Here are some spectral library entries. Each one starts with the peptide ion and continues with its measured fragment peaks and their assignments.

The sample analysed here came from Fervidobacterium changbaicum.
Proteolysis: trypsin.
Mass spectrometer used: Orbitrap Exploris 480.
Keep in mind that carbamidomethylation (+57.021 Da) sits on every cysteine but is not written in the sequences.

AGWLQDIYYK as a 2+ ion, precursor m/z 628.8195
120.081|11
129.066|5 [b2+]
129.102|13 [y1-H2O+]
130.066|4
130.086|8 [y1-NH3+]
132.081|7
136.076|28 [imm Y]
147.113|17 [y1+]
159.092|100 [imm W]
170.060|4
171.113|10
175.119|7
181.097|7
183.149|9
187.087|16
197.128|3
199.108|5
209.092|7
215.139|6
216.114|4 [internal-GW-CO]
217.083|4
226.553|54
229.155|29
242.151|3 [internal-LQ]
244.110|14 [internal-GW]
255.149|5
272.176|9
276.166|5
299.139|5
310.176|18 [y2+]
315.145|23 [b3+]
338.135|16
357.176|13 [internal-LQD]
377.216|12
383.136|3
392.183|4 [internal-DIY]
428.229|4 [b4+]
442.268|3
459.265|3
473.239|20 [y3+]
475.220|3
490.296|13
520.239|6 [internal-QDIY]
546.299|4
552.265|4
586.322|8 [y4+]
589.363|5
611.287|4
692.353|10
701.343|13 [y5+]
702.356|4
703.408|14
704.400|8
757.346|5
804.455|20
805.469|9
806.450|4
811.401|4 [y6-H2O+]
812.379|11 [y6-NH3+]
813.393|5
829.407|20 [y6+]
917.557|4
942.492|28 [y7+]
1046.551|6
Assignment confidence: 99%

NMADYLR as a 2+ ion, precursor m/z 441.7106
120.081|57
125.071|6
127.087|7
129.102|100
130.086|14
136.075|69 [imm Y]
143.117|26
145.097|52
147.112|34
153.066|21
155.081|13
157.134|12
158.092|8 [y1-NH3+]
159.058|7
159.092|15
170.092|78
171.113|7
173.093|23
175.089|5
175.118|51 [y1+]
183.149|15
201.123|8
218.095|37 [a2+]
218.149|23
226.118|7
226.542|39
226.572|9
229.064|13 [b2-NH3+]
229.119|5
240.134|6
242.187|6
246.091|8 [b2+]
259.094|9
271.178|5 [y2-NH3+]
283.075|13
285.155|7
288.203|17 [y2+]
365.217|15
388.152|6
392.760|9
406.162|8
417.254|5
427.270|8
436.587|10
451.267|55 [y3+]
494.256|7
498.330|6
498.784|6
518.279|6
528.316|7
566.293|50 [y4+]
599.355|15
605.287|7
609.191|7
623.301|23
637.328|95 [y5+]
671.316|12
674.370|7
768.372|6 [y6+]
778.354|16
784.388|5
793.415|5
860.460|9
907.448|14
Assignment confidence: 99%

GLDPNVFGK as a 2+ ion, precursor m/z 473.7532
120.081|12 [imm F]
129.102|16 [y1-H2O+]
130.065|16
130.086|7 [y1-NH3+]
132.081|15
134.045|3
136.076|3
143.118|100 [a2+]
147.113|9 [y1+]
159.075|3
159.092|59
160.076|3
170.060|56
171.094|3
171.113|35 [b2+]
175.107|17
185.092|3
185.164|3
199.087|8
204.134|9 [y2+]
207.113|29
212.102|17
226.119|13
226.531|3
226.562|12
227.082|10
229.119|5
235.108|6
256.108|7
262.140|7
284.102|6
286.140|7 [b3+]
311.172|13 [internal-PNV]
312.171|3
327.130|10 [internal-DPN]
331.187|9 [y6++]
340.162|8
351.202|21 [y3+]
371.135|3
384.152|6
398.203|4
399.129|6
410.170|3
423.199|13
426.198|7 [internal-DPNV]
441.208|9
450.271|6 [y4+]
456.152|4
458.238|3 [internal-PNVF]
464.689|5
522.267|6
530.256|25
540.279|5
564.317|8 [y5+]
639.287|4
645.281|7
657.299|6
661.365|40 [y6+]
675.307|3
702.304|9
741.324|3
742.305|4
759.326|32
776.395|15 [y7+]
Assignment confidence: 99%